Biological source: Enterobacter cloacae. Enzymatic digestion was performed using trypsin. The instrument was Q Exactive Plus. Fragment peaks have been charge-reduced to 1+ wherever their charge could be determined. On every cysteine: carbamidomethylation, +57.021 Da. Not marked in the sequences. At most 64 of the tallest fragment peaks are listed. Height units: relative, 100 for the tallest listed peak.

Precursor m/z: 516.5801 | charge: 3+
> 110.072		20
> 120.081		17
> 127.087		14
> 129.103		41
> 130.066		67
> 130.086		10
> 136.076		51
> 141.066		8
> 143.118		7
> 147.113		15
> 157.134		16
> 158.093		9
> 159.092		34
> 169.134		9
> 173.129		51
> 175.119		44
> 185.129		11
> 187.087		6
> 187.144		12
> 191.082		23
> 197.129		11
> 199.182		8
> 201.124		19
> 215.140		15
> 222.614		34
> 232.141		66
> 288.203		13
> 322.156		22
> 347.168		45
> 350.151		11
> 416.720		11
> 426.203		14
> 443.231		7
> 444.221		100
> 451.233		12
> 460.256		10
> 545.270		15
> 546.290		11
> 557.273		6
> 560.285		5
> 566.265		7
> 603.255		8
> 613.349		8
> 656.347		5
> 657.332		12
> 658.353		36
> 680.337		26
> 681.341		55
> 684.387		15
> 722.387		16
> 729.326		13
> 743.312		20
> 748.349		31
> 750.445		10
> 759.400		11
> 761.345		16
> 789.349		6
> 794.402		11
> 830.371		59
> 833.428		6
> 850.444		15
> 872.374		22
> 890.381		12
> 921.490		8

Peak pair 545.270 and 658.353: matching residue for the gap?
The residue matching the gap of 113.083 is leucine or isoleucine (L/I), residue mass 113.084.

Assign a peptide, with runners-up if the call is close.
KDAQCWTLTPDGR
Conf.: very high
Runners-up: none in contention

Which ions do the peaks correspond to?
175.119 (y1); 232.141 (y2); 347.168 (y3); 444.221 (y4); 222.614 (y4^2); 545.270 (y5); 658.353 (y6); 759.400 (y7); 603.255 (b5); 890.381 (b7); 158.093 (y1-NH3); 426.203 (b4-NH3); 872.374 (b7-H2O); 159.092 (W immonium)

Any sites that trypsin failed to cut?
1, C-terminal to K1.

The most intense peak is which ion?
The annotation at m/z 444.221 is y4, which stands for the last 4 residues (PDGR), charge 1+.

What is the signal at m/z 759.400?
m/z 759.400 is due to y7, that is, the last 7 residues (TLTPDGR), charge 1+.

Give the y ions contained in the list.
y1, y2, y3, y4, y5, y6 and y7.